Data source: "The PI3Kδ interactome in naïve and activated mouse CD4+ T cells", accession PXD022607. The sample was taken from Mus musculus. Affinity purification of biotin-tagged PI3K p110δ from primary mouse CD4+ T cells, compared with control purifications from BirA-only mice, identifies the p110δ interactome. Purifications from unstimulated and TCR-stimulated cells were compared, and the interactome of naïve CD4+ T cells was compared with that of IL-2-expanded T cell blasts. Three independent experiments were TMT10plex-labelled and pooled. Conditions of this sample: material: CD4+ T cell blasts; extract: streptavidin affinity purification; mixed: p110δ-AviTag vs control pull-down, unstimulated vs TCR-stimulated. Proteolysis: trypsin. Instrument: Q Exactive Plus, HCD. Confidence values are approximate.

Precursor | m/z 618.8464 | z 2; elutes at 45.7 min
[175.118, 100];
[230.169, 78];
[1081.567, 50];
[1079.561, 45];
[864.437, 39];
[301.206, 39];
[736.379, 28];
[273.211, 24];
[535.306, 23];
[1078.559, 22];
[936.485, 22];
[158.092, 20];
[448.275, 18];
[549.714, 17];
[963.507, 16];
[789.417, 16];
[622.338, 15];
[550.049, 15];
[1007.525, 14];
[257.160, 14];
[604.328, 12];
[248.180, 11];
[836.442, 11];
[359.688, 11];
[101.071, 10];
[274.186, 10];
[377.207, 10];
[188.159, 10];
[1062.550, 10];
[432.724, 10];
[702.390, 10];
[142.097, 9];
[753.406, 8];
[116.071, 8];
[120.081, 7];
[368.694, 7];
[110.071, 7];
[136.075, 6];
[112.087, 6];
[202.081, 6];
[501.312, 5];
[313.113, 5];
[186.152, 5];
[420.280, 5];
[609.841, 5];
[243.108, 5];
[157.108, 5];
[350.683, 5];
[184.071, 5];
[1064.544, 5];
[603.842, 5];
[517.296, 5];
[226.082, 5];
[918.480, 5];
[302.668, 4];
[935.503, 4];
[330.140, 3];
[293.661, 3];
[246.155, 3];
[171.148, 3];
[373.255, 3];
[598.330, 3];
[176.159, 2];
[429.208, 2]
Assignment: (+229.16)-AFSSNQVVR
Est. probability: 0.99
Formula: C51[13C]4H90N15[15N]O16
Calculated monoisotopic mass: 1235.6825 Da
Precursor error: -3.5 ppm
Bonds covered: 8 of 8
From protein: Nuclear cap-binding protein subunit 3 (Ncbp3, Q8BZR9)
Location: 499-507
Species: Mus musculus
Residues the ladder does not order: none
Peak assignments: imm. Q = 101.071, imm. R-NH3 = 112.087, imm. F = 120.081, y1-H2O = 157.108, y1-NH3 = 158.092, y1 = 175.118, internal-SN-H2O = 184.071, internal-SN = 202.081, intact tag = 230.169, internal-NQ = 243.108, y2-NH3 = 257.160, a1 = 273.211, y2 = 274.186, b1 = 301.206, internal-SNQ = 330.140, y3 = 373.255, a2 = 420.280, internal-SNQV = 429.208, b2 = 448.275, y4 = 501.312, b3-H2O = 517.296, b3 = 535.306, y5-NH3 = 598.330, b4-H2O = 604.328, parent-H2O++ = 609.841, b4 = 622.338, y6 = 702.390, b5 = 736.379, y7 = 789.417, a6 = 836.442, b6 = 864.437, y8-H2O = 918.480, y8 = 936.485, b7 = 963.507